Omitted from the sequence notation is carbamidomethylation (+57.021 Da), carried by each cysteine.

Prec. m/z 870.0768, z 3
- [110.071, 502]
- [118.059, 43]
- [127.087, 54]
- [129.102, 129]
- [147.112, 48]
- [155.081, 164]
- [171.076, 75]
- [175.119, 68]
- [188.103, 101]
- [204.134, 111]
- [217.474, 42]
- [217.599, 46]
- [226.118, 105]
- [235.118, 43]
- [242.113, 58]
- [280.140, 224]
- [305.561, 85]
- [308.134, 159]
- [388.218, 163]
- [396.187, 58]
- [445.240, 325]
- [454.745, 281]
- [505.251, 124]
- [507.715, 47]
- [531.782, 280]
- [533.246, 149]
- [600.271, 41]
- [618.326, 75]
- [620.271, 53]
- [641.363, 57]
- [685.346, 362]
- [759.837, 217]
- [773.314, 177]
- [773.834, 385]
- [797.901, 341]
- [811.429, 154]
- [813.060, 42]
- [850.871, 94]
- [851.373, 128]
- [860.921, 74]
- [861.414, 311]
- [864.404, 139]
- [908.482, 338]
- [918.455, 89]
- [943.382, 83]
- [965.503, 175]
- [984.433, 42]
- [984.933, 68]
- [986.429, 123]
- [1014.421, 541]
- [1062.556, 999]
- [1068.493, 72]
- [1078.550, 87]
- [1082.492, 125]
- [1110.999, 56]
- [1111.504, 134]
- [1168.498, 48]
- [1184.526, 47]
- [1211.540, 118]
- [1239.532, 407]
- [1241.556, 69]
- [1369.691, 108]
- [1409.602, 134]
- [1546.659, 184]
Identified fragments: y1 147.11, y2 204.13, y4 388.22, y5 445.24, y7 641.36, y9 811.43, y10 908.48, y10(2+) 454.75, y11 965.50, y12 1062.56, y12(2+) 531.78, y15 1369.69, y15(2+) 685.35, y18(2+) 797.90, y21(2+) 918.46, b8 773.31, b10 943.38, b11 1014.42, b11(2+) 507.72, b13 1168.50, b14 1239.53, b14(2+) 620.27, b16 1409.60, b17 1546.66, b17(2+) 773.83, b19(2+) 850.87, b22(2+) 984.43, b24(2+) 1082.49, b25(2+) 1111.00, y1-18 129.10, a11 986.43, a14 1211.54, prec-17(3+) 864.40, int PG-28 127.09, int PG 155.08, int P[+15.9949]G 171.08, int GAP 226.12, int HP 235.12, int P[+15.9949]GA 242.11, int P[+15.9949]GH 308.13, int P[+15.9949]GAPG 396.19, int PGAP[+15.9949]GH 533.25, imm. H 110.07, b19(2+) 13C 851.37, b22(2+) 13C 984.93, b25(2+) 13C 1111.50
ID: GDRGENGSP[+15.9949]GAPGAP[+15.9949]GHPGPP[+15.9949]GPVGPSGK
Confidence: 75%
Alternative assignments: none found
Measured neutral mass: 2607.209 Da

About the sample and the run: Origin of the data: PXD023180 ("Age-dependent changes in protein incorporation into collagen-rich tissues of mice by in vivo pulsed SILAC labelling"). The sample originates from Mus musculus. Bone/cartilage: DTT/IAA, 4 M GuHCl, trypsin; plasma and cryomilled skin: urea/SDS extraction, methanol/chloroform precipitation, trypsin; C18 SPE. Nano-LC (50 cm EASY-Spray, 60 min gradient) on Orbitrap Fusion Lumos or Q Exactive HF. Sample conditions: treatment: pulsed SILAC heavy lysine diet. Protein cleavage by trypsin. Fragmentation was done with HCD.